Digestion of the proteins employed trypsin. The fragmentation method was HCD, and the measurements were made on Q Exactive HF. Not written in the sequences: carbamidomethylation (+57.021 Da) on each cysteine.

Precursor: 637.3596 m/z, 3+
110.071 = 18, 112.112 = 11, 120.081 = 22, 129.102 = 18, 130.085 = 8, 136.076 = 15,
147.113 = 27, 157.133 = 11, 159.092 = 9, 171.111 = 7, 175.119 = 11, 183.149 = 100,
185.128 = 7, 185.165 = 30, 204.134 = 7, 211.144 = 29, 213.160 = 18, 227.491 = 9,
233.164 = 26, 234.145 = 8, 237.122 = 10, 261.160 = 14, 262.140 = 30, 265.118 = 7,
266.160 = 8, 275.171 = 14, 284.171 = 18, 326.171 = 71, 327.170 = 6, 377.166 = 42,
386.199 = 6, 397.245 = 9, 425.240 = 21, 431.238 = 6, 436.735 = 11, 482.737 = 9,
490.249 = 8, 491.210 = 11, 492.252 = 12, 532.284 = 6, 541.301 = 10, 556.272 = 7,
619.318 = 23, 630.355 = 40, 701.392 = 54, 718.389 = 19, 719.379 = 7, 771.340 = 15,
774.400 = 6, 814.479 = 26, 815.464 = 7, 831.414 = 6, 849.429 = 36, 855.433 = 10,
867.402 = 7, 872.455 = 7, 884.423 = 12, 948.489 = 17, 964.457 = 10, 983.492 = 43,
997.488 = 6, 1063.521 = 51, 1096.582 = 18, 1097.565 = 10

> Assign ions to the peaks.
y1 +K 147.113; y2 +G 204.134; y3 +A 275.171; y7 630.355; y8 +A 701.392; y9 +L 814.479; b2 +VL 213.160; b7 855.433; b8 +Q 983.492; b8 2+ 492.252; b9 +L 1096.582; y1-H2O 129.102; y1-NH3 130.085; y4-NH3 386.199; a2 185.165; immonium H 110.071; immonium Y 136.076

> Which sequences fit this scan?
1. VLYLHDNQLLAGGLQAGK [90%]